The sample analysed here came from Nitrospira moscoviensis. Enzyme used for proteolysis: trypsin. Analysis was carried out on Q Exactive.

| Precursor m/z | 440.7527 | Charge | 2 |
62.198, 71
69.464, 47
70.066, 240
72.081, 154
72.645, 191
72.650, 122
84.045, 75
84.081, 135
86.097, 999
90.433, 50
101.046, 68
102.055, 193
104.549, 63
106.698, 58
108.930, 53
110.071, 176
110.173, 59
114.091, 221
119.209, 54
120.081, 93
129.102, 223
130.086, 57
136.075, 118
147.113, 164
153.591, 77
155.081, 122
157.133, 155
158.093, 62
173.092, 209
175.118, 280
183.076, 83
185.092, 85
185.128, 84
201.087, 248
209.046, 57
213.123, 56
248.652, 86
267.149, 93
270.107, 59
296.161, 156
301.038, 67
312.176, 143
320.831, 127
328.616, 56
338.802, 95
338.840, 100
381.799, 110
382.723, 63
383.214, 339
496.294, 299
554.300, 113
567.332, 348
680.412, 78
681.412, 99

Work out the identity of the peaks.
175.118 y1 +R
312.176 y2 +H
383.214 y3 +A
496.294 y4 +L
248.652 y4++
567.332 y5 +A
680.412 y6 +L
201.087 b2 +EA
158.093 y1-NH3
183.076 b2-H2O
296.161 b3-H2O
102.055 a1
173.092 a2
157.133 internal-AL-CO
185.128 internal-AL
84.045 Imm-E-H2O
86.097 Imm-L/I
110.071 Imm-H

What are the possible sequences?
EALALAHR, confident

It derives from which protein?
D-alanine--D-alanine ligase (ddlB, A0A0K2G7W2), residues 169 to 176.

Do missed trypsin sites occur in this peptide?
It has none.